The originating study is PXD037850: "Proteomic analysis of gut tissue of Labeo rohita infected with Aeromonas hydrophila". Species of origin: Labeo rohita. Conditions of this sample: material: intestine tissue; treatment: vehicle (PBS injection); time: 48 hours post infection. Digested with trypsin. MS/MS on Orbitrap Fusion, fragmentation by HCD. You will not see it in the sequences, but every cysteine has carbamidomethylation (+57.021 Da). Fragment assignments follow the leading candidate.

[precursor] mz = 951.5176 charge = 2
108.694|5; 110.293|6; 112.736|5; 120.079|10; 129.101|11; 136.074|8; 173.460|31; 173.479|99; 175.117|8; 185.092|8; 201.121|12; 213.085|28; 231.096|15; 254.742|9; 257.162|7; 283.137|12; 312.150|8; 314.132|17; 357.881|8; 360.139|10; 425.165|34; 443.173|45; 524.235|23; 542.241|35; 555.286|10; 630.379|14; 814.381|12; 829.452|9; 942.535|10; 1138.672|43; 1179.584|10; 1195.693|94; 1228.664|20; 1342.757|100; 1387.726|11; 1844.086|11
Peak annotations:
  1342.757 y13
  1195.693 y12
  443.173 b4-H2O
  1138.672 y11
  542.241 b5-H2O
  213.085 b2-H2O
  231.096 b2
  630.379 y6
  201.121 TV internal
  129.101 y1-H2O
  360.139 b3
  120.079 Imm-F
Likeliest peptide: ETETVFGPVIQAGLEALK - 90%
Formula: C86H140N20O28 | Monoisotopic mass: 1901.0146 Da | Error: +3.2 ppm | Matched intensity: 52% | Bond coverage: 6 of 17 | Order not shown by the fragments: E1-T2, T4-V5, P8-A12, G13-K18